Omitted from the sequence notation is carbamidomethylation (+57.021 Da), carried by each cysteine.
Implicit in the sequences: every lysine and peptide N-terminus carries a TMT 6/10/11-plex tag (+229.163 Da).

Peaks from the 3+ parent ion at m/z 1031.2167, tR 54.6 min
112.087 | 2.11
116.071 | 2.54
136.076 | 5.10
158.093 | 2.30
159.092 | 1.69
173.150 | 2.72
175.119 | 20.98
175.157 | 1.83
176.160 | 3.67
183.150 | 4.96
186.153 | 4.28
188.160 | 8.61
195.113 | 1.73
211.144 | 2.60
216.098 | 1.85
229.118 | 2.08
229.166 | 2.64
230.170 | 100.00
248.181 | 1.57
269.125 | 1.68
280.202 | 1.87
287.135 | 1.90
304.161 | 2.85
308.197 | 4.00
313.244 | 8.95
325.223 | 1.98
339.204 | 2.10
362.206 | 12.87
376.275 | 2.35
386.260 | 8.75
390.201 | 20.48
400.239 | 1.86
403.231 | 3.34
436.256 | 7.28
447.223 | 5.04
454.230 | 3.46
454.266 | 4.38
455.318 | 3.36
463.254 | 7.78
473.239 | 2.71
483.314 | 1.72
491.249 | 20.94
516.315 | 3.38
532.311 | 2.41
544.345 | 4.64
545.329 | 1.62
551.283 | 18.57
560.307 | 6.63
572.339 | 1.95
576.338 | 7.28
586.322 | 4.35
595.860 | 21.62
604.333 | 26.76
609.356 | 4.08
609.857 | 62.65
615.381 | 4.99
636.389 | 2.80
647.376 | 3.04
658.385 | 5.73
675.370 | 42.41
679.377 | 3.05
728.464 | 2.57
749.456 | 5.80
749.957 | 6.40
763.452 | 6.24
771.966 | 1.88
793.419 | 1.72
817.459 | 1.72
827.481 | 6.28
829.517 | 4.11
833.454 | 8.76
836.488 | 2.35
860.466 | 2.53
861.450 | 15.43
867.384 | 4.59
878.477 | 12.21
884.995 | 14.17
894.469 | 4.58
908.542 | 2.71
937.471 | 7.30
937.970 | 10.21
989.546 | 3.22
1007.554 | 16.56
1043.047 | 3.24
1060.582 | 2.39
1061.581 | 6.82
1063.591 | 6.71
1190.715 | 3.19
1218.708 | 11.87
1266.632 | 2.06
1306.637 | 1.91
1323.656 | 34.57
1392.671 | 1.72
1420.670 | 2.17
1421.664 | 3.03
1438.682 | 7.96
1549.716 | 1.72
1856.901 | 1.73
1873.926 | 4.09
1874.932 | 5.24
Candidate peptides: {"CTLAWKPPLQDGGSDITNYIVER": "99%"}
Chemical formula: C132[13C]8H221N33[15N]2O41S
Monoisotopic mass: 3090.6214 Da
Mass error: +2.2 ppm
Intensity explained: 78%
Bond coverage: 19 of 22
Protein's organism: Mus musculus
Order not shown by the fragments: P8-L9, G13-D15
Peak annotations: [(112.087, "immonium R-NH3"), (136.076, "immonium Y"), (158.093, "y1-NH3"), (159.092, "immonium W"), (175.119, "y1"), (183.150, "PL-CO internal"), (195.113, "PP internal"), (211.144, "PL internal"), (216.098, "TN internal"), (229.118, "DI internal"), (230.170, "tag ion"), (287.135, "y2-NH3"), (304.161, "y2"), (308.197, "PPL internal"), (339.204, "PLQ internal"), (362.206, "a1"), (390.201, "b1"), (403.231, "y3"), (436.256, "PPLQ internal"), (454.230, "PLQD internal"), (455.318, "KP internal"), (463.254, "a2"), (473.239, "b2-H2O"), (491.249, "b2"), (516.315, "y4"), (544.345, "WK internal"), (551.283, "PPLQD internal"), (576.338, "a3"), (586.322, "b3-H2O"), (604.333, "b3"), (609.857, "b6 2+"), (615.381, "AWK internal"), (647.376, "a4"), (658.385, "b7 2+"), (675.370, "b4"), (679.377, "y5"), (728.464, "LAWK internal"), (763.452, "b9 2+"), (793.419, "y6"), (827.481, "b10 2+"), (833.454, "a5"), (861.450, "b5"), (884.995, "b11 2+"), (894.469, "y7"), (937.471, "y17 2+"), (937.970, "y17 2+ 13C"), (989.546, "y8-H2O"), (1007.554, "y8"), (1043.047, "b15 2+"), (1190.715, "a6"), (1218.708, "b6"), (1266.632, "y11"), (1306.637, "y12-NH3"), (1323.656, "y12"), (1420.670, "y13-H2O"), (1421.664, "y13-NH3"), (1438.682, "y13"), (1549.716, "y14-NH3"), (1856.901, "y17-NH3"), (1873.926, "y17"), (1874.932, "y17 13C")]

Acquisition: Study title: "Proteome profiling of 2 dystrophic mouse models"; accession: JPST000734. This sample is of Mus musculus origin. Conditions of this sample: strain: C57BL/6 background; material: tibialis anterior muscle; health: mixed: healthy and Duchenne muscular dystrophy models; multiplexed genotypes: wild type, mdx, mdx52 (3 mice each); fraction: IEF fraction 47. The protein sample was treated with trypsin for digestion. How were the spectra acquired? On Q Exactive, using HCD.